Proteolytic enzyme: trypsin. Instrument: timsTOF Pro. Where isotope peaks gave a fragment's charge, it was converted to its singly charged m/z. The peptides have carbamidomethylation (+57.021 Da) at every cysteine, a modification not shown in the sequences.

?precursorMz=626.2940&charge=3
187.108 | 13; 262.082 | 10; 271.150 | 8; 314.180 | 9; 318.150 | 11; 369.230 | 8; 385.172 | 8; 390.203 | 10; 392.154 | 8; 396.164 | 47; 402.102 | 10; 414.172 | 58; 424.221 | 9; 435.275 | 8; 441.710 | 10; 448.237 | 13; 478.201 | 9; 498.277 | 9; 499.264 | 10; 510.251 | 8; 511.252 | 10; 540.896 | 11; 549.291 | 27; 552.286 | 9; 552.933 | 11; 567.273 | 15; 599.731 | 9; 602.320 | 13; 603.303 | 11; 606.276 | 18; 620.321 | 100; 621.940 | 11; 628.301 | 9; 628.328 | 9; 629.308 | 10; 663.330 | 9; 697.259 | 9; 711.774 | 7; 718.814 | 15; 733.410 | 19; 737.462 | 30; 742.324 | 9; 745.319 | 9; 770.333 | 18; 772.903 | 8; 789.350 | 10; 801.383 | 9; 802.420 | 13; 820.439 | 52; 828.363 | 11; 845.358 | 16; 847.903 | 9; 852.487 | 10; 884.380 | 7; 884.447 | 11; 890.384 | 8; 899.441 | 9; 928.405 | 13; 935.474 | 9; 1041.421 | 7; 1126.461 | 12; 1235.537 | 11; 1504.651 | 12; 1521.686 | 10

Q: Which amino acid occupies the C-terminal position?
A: Lysine, i.e. K.

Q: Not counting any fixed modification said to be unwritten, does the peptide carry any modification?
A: No, there is none to report.

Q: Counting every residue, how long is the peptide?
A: Number of residues: 17.

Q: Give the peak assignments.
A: y4 = 448.24, y5 = 549.29, y6 = 620.32, y7 = 733.41, y8 = 820.44, y9 = 935.47, b3 = 414.17, b5 = 628.30, b7 = 845.36, y6-H2O = 602.32, y6-NH3 = 603.30, y8-H2O = 802.42, b3-H2O = 396.16, b6-H2O = 770.33, b10-H2O = 1126.46, int. FHIT = 499.26

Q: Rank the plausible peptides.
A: EFHITCGPDSLATETAK [99%]

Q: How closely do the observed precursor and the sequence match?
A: The m/z calculates to 626.2964, so the error is -3.8 ppm.

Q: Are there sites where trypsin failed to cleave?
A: Zero.

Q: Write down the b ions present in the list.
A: b3, b5 and b7.

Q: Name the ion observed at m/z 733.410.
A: Ion y7 is the peak at m/z 733.410: the last 7 residues (LATETAK), charge 1+.